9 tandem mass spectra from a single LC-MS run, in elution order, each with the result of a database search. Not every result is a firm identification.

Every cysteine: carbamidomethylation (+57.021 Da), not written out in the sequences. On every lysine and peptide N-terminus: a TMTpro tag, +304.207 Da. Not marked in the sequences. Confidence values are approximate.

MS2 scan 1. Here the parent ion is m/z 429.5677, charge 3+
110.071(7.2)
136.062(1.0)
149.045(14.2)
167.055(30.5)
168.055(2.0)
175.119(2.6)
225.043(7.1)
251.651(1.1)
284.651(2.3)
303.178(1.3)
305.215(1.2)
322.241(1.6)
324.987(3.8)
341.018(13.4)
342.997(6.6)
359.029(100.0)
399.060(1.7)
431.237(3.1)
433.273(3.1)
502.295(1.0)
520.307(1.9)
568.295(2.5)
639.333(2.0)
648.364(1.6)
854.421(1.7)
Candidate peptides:
  QSQAHQQR	high
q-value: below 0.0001 | Taxon: Homo sapiens | Order taken from the database: none
Peak annotations: 110.071 (immonium H); 175.119 (y1); 284.651 (y4^2+); 303.178 (y2); 305.215 (tag ion); 431.237 (y3); 433.273 (b1); 502.295 (b2-H2O); 520.307 (b2); 568.295 (y4); 639.333 (y5); 648.364 (b3); 854.421 (y7)

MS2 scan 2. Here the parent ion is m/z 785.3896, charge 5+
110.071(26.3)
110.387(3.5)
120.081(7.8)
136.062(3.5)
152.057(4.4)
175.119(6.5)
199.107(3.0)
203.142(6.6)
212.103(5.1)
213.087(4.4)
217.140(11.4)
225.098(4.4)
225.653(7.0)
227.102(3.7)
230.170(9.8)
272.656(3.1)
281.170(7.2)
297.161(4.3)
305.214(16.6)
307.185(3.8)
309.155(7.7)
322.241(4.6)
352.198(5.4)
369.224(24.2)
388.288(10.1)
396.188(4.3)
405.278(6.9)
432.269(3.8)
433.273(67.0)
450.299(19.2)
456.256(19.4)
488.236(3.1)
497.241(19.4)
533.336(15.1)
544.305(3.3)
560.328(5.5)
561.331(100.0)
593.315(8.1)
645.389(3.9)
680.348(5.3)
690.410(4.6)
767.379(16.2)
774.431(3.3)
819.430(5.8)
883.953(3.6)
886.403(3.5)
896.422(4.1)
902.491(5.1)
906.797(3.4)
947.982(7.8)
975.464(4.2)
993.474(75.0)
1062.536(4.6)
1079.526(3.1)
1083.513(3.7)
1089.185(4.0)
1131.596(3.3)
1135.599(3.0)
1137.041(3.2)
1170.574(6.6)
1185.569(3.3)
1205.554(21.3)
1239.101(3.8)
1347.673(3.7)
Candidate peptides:
  QQPPNSFSQQHSETQGAEKPDPESSHSPPR	very high
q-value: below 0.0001 | Taxon: Homo sapiens | Order taken from the database: P4-Q10, S12-E13, T14-Q15, G16-A17, P20-D21
Peak annotations: 110.071 (immonium H); 120.081 (immonium F); 175.119 (y1); 199.107 (int. PE-CO); 212.103 (int. PN); 213.087 (int. PD); 225.098 (int. HS); 227.102 (int. PE); 297.161 (y5^2+); 305.214 (tag ion); 309.155 (int. PPN); 352.198 (y3-NH3); 369.224 (y3); 396.188 (int. PPNS); 405.278 (a1); 433.273 (b1); 456.256 (y4); 488.236 (y9-H2O^2+); 497.241 (y9^2+); 533.336 (a2); 544.305 (b2-NH3); 561.331 (b2); 593.315 (y5); 645.389 (int. KPD); 680.348 (y6); 690.410 (int. GAEK); 767.379 (y7); 774.431 (int. EKPD); 819.430 (y12^2+); 883.953 (y13^2+); 896.422 (y8); 906.797 (b19^3+); 947.982 (y15^2+); 975.464 (y9-H2O); 993.474 (y9); 1062.536 (y17^2+); 1089.185 (y27^3+); 1170.574 (y19^2+); 1185.569 (b27^3+); 1205.554 (y11); 1239.101 (y20^2+)

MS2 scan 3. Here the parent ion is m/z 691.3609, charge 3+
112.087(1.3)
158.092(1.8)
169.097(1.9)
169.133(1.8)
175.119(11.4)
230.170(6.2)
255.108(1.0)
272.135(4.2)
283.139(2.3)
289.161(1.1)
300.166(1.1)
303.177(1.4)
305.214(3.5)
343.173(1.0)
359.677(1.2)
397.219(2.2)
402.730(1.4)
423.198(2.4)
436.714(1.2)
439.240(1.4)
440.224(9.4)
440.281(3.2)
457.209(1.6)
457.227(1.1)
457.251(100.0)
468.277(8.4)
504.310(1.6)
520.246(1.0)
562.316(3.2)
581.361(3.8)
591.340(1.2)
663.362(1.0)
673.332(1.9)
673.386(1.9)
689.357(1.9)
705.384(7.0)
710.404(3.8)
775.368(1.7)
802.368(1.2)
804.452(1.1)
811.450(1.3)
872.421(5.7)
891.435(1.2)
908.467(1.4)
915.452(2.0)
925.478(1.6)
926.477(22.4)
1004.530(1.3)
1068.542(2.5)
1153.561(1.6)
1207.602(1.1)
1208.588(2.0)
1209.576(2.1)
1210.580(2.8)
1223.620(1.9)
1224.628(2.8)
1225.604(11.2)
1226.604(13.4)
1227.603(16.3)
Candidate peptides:
  GAASNVAEPVPGPTGGSSGR	high
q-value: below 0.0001 | Taxon: Homo sapiens | Order taken from the database: G1-A3, A7-E8, P9-V10, P13-T14, G15-G19
Peak annotations: 112.087 (immonium R-NH3); 158.092 (y1-NH3); 175.119 (y1); 305.214 (tag ion); 359.677 (y8^2+); 436.714 (y10^2+); 504.310 (b3); 520.246 (y6); 591.340 (b4); 705.384 (b5); 775.368 (y9); 804.452 (b6); 872.421 (y10); 1004.530 (b8); 1068.542 (y12)
Likely also present: YIETDPANR, 2+, precursor 691.86. Ions: 289.161 (y2); 457.251 (y4); 581.361 (b2); 710.404 (b3); 802.368 (y7); 811.450 (b4); 915.452 (y8); 926.477 (b5)

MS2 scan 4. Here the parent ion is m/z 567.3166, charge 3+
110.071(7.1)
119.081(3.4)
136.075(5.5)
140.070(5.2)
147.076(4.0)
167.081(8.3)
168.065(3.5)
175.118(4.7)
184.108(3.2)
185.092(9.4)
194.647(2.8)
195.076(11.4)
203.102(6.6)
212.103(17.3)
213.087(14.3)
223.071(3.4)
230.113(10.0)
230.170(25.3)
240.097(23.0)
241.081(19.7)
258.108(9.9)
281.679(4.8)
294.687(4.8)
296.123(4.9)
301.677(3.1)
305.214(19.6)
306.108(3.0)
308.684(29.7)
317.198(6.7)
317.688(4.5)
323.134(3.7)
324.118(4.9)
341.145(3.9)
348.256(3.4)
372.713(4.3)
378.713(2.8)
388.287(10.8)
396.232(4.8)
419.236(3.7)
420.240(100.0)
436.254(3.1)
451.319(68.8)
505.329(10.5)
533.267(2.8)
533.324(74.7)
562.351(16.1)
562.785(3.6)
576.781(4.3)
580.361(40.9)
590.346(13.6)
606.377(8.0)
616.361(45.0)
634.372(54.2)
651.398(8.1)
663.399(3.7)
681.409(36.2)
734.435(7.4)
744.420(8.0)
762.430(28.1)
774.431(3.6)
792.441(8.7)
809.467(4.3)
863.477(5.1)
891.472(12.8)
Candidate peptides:
  DLTQEQTEK	very high
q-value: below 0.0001 | Taxon: Homo sapiens | Order taken from the database: none
Peak annotations: 212.103 (int. TQ-H2O); 230.113 (int. TQ); 240.097 (int. QE-H2O); 258.108 (int. QE); 281.679 (y2-H2O^2+); 305.214 (tag ion); 396.232 (y4-H2O^2+); 420.240 (b1); 451.319 (y1); 505.329 (a2); 533.324 (b2); 562.351 (y2-H2O); 580.361 (y2); 606.377 (a3); 616.361 (b3-H2O); 634.372 (b3); 663.399 (y3-H2O); 681.409 (y3); 734.435 (a4); 744.420 (b4-H2O); 762.430 (b4); 792.441 (y4-NH3); 809.467 (y4); 863.477 (a5); 891.472 (b5)

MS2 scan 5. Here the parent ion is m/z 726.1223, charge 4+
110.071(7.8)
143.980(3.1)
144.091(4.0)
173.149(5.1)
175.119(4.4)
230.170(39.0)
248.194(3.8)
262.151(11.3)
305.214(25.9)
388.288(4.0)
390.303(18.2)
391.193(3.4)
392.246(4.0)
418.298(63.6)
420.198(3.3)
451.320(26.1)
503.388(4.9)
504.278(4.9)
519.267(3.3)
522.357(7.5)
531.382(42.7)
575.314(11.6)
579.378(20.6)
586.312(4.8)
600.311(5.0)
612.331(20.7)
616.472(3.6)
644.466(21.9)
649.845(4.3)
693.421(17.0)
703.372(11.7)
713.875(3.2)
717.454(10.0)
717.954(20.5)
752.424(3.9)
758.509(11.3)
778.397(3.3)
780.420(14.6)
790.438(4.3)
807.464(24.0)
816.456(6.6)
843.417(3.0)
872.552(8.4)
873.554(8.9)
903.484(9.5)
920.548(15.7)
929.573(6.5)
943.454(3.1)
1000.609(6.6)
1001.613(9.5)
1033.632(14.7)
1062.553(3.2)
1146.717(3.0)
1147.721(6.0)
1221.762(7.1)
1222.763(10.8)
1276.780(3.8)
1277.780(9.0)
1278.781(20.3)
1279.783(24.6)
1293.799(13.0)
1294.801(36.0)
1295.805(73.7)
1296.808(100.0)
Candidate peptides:
  SYGPAPGAGHVQEESNLSLQALESR	high
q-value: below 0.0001 | Taxon: Homo sapiens | Order taken from the database: Y2-G3, P4-A5, P6-G9, E14-N16
Peak annotations: 110.071 (immonium H); 175.119 (y1); 262.151 (y2); 305.214 (tag ion); 391.193 (y3); 392.246 (b1); 504.278 (y4); 575.314 (y5); 600.311 (b10^2+); 612.331 (b3); 649.845 (b11^2+); 703.372 (y6); 713.875 (b12^2+); 752.424 (a5); 778.397 (b13^2+); 780.420 (b5); 816.456 (y7); 843.417 (y15-NH3^2+); 903.484 (y8); 943.454 (b16^2+); 1062.553 (b9)
Likely also present: LLLNNGAK, 2+, precursor 725.97. Ions: 451.320 (y1); 522.357 (y2); 531.382 (b2); 579.378 (y3); 644.466 (b3); 693.421 (y4); 758.509 (b4); 807.464 (y5); 872.552 (b5); 920.548 (y6); 929.573 (b6); 1000.609 (b7); 1033.632 (y7)

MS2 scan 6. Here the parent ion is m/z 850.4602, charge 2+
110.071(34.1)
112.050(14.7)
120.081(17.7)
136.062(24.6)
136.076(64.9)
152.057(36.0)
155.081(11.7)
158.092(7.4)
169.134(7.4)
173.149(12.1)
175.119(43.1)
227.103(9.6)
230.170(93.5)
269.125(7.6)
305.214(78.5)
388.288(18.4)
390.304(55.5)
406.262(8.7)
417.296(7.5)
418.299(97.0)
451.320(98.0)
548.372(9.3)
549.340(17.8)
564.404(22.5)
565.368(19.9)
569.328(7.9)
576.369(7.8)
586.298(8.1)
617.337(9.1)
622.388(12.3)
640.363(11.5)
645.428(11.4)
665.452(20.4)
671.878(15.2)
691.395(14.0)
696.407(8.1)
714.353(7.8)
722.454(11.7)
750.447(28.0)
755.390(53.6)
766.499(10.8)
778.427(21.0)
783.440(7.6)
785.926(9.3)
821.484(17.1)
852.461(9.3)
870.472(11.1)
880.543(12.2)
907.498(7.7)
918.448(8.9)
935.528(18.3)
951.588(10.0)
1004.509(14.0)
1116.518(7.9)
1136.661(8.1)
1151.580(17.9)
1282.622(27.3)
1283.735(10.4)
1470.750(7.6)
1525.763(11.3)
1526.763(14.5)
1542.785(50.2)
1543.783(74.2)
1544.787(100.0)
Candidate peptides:
  LMFSSVNSNLQR	very high
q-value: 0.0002 | Taxon: Homo sapiens | Order taken from the database: V6-N7, S8-Q11
Peak annotations: 120.081 (immonium F); 158.092 (y1-NH3); 175.119 (y1); 305.214 (tag ion); 390.304 (a1); 418.299 (b1); 549.340 (b2); 617.337 (y5); 696.407 (b3); 714.353 (y6-NH3); 783.440 (b4); 852.461 (b5-H2O); 870.472 (b5); 1004.509 (y9); 1151.580 (y10); 1282.622 (y11)
Likely also present: IFGQANTTLK, 2+, precursor 851.01. Ions: 451.320 (y1); 564.404 (y2); 565.368 (b2); 622.388 (b3); 665.452 (y3); 750.447 (b4); 766.499 (y4); 821.484 (b5); 880.543 (y5); 935.528 (b6); 1136.661 (y8); 1283.735 (y9)

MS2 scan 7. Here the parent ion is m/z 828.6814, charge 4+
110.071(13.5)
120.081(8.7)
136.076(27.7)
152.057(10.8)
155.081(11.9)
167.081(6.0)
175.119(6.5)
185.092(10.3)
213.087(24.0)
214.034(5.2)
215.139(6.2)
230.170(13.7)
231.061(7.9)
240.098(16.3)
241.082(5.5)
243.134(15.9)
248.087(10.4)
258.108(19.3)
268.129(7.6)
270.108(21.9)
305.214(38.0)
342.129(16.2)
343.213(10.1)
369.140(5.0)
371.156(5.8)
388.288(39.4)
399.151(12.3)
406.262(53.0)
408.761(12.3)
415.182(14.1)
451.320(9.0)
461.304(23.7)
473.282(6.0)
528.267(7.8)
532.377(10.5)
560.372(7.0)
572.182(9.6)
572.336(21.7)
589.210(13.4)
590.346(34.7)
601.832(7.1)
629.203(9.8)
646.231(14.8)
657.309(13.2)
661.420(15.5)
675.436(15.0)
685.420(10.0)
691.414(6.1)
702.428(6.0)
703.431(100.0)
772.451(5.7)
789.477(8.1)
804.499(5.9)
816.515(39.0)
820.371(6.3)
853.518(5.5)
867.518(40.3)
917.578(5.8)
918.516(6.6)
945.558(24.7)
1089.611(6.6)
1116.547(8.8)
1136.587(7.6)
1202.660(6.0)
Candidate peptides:
  TPSLLEQEVKPSTELEYLGPDEND	high
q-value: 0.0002 | Taxon: Homo sapiens | Order taken from the database: P2-S3, Q7-E8, V9-K10, P11-L18, P20-E22, N23-D24
Peak annotations: 136.076 (immonium Y); 155.081 (int. GP); 167.081 (int. PS-H2O); 185.092 (int. PS); 213.087 (int. PD); 215.139 (int. LE-CO); 231.061 (y2-NH3); 240.098 (int. EQ-H2O); 243.134 (int. LE); 248.087 (y2); 258.108 (int. EQ); 270.108 (int. GPD); 305.214 (tag ion); 342.129 (int. PDE); 399.151 (int. GPDE); 406.262 (b1); 415.182 (int. PSTE); 528.267 (int. PSTEL); 532.377 (int. VK); 572.182 (y5-NH3); 572.336 (b3-H2O); 589.210 (y5); 590.346 (b3); 629.203 (y6-NH3); 646.231 (y6); 657.309 (int. PSTELE); 661.420 (int. EVK); 675.436 (a4); 685.420 (b4-H2O); 703.431 (b4); 789.477 (int. QEVK); 816.515 (b5); 867.518 (b10^2+); 945.558 (b6); 1202.660 (b8)

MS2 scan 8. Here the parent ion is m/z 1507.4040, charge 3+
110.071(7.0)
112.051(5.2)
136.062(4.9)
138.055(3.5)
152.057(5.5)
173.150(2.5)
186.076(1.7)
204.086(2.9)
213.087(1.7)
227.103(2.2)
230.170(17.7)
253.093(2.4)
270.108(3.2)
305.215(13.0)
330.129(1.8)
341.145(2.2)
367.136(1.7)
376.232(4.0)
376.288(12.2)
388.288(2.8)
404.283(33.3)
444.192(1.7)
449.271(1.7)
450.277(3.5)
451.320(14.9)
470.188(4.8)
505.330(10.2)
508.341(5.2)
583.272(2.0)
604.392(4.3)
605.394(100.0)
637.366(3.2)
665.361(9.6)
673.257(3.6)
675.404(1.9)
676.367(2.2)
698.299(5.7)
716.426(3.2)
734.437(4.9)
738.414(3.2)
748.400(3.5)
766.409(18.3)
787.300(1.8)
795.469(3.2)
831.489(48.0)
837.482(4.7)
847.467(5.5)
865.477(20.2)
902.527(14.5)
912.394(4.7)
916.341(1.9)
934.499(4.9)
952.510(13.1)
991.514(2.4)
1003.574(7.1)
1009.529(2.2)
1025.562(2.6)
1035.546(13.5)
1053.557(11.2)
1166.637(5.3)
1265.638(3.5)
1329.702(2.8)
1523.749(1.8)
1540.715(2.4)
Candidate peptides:
  VTCTVSTPDGAELDVDVVENHDGTFDIYYTAPEPGK	high
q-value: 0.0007 | Taxon: Homo sapiens | Order taken from the database: P8-D9, G10-I27
Peak annotations: 110.071 (immonium H); 213.087 (int. PD); 227.103 (int. PE); 253.093 (int. HD); 270.108 (int. PDG); 305.215 (tag ion); 330.129 (int. DVD); 341.145 (int. PDGA); 367.136 (int. NHD); 376.288 (a1); 404.283 (b1); 451.320 (y1); 470.188 (int. PDGAE); 505.330 (b2); 508.341 (y2); 583.272 (int. PDGAEL); 605.394 (y3); 637.366 (a3); 665.361 (b3); 716.426 (y4-H2O); 734.437 (y4); 738.414 (a4); 748.400 (b4-H2O); 766.409 (b4); 831.489 (y5); 837.482 (a5); 847.467 (b5-H2O); 865.477 (b5); 902.527 (y6); 934.499 (b6-H2O); 952.510 (b6); 1003.574 (y7); 1025.562 (a7); 1035.546 (b7-H2O); 1053.557 (b7); 1166.637 (y8); 1265.638 (b9); 1329.702 (y9)

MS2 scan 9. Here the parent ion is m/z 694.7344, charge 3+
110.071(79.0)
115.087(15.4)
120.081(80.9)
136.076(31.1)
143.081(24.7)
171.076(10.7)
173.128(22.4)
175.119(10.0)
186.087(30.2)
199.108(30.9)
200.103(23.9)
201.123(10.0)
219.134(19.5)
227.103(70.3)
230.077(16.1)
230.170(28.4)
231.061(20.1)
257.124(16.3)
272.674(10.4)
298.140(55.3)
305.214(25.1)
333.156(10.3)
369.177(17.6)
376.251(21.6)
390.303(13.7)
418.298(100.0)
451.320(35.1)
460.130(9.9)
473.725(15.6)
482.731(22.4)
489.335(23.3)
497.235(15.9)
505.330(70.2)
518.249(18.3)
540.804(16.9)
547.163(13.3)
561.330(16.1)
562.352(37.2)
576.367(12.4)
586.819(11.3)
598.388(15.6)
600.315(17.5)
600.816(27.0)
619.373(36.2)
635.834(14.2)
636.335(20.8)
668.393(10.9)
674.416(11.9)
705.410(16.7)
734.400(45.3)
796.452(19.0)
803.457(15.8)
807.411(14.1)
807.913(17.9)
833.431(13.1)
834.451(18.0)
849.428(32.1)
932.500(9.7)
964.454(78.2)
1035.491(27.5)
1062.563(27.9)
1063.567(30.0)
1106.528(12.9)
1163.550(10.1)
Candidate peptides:
  TVYQLNGLAGYFK	moderate
Peak annotations: 120.081 (immonium F); 136.076 (immonium Y); 305.214 (tag ion); 451.320 (y1); 505.330 (b2); 598.388 (y2); 668.393 (b3); 796.452 (b4); 1063.567 (b7-NH3)
Likely also present: AISEELDHALNDM[Oxidation]TSI, 3+, precursor 693.68. Ions: 219.134 (y2); 489.335 (b2); 576.367 (b3); 705.410 (b4); 834.451 (b5); 1062.563 (b7)

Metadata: The sample derives from Homo sapiens. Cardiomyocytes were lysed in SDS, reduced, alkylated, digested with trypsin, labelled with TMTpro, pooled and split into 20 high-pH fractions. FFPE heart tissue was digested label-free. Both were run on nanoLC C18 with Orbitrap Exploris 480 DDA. Protease: trypsin. The instrument in this experiment was Orbitrap Exploris 480; ions were fragmented by HCD.